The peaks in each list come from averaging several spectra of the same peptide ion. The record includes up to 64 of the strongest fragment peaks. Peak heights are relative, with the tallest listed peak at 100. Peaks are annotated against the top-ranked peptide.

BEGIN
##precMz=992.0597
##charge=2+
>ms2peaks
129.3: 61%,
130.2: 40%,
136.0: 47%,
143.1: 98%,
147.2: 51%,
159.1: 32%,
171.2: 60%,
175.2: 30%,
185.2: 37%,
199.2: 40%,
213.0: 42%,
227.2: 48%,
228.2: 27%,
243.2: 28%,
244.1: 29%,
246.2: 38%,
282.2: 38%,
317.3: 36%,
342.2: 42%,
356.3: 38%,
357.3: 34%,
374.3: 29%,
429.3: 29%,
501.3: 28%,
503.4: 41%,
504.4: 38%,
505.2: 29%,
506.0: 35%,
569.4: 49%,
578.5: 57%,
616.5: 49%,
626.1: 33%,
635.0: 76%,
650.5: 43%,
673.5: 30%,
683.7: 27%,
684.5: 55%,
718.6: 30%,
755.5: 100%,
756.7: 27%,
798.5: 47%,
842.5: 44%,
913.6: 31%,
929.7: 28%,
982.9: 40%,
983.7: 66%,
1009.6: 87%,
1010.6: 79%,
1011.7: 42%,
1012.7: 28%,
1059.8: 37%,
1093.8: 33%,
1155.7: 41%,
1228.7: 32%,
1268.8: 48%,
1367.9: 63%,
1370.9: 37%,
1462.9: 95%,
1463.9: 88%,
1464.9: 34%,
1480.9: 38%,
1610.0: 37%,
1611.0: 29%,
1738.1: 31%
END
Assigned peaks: {"147.2": "y1 +K", "246.2": "y2 +V", "374.3": "y3 +Q", "503.4": "y4 +E", "616.5": "y5 +L", "1228.7": "y11", "755.5": "b7", "842.5": "b8 +S", "1155.7": "b11 +PSE", "578.5": "b11++", "1268.8": "b12 +L", "635.0": "b12++", "1367.9": "b13 +V", "684.5": "b13++", "1480.9": "b14 +L", "1610.0": "b15 +E", "1738.1": "b16 +Q", "356.3": "y3-H2O", "129.3": "a1 or y1-H2O", "982.9": "precursor-H2O++", "756.7": "b7 13C", "1611.0": "b15 13C"}
Leading candidate: RLLLSGDSPSELVLEQVK
Posterior probability: 0.99
Close rivals: none in contention
Modified residues: none; Formula: C87H151N23O29; Calculated mass: 1982.1048 Da; Matched intensity: 36%; Bonds covered: 9 of 17; Stretches of unproven order: R1-D7, P9-E11

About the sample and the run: Taxon: Zea mays. Precursor fragmentation: HCD. Low-resolution MS/MS; allow 0.5 m/z on fragment masses.